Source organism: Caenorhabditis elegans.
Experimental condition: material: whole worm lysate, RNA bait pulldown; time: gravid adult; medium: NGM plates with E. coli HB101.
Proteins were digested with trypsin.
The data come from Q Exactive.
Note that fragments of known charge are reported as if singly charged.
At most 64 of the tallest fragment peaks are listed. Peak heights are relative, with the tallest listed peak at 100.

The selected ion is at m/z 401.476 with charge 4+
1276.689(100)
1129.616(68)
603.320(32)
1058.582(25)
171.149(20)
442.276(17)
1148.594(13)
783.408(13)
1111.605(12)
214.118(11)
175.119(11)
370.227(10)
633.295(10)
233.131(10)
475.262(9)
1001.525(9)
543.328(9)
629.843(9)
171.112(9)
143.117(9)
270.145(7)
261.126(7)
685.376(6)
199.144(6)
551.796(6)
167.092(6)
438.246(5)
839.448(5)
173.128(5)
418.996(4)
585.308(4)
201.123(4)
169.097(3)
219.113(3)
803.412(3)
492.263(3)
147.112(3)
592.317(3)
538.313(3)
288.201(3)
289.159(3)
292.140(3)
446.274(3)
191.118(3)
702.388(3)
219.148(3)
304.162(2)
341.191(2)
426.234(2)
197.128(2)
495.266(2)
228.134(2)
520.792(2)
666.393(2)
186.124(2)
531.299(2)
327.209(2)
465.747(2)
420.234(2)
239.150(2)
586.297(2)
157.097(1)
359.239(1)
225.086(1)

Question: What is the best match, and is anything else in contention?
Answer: LGGVFAVRPNPGPH[+57.0215]K, 0.90

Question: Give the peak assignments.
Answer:
143.117	a2
147.112	y1
157.097	int. GV
171.112	b2
191.118	int. FA-CO
214.118	int. GGV
219.113	int. FA
228.134	b3
292.140	int. PH[+57.0215]
341.191	y2
420.234	y3-H2O
426.234	y11 3+
438.246	y3
495.266	y4
592.317	y5
803.412	y7
1058.582	y9
1129.616	y10
1276.689	y11

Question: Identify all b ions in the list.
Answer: b2 and b3.

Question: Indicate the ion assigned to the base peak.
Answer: m/z 1276.689 corresponds to y11, i.e. the last 11 residues (FAVRPNPGPHK), charge 1+.

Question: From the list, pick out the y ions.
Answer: y1, y2, y3, y4, y5, y7, y9, y10 and y11.

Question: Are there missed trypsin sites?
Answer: No missed cleavages.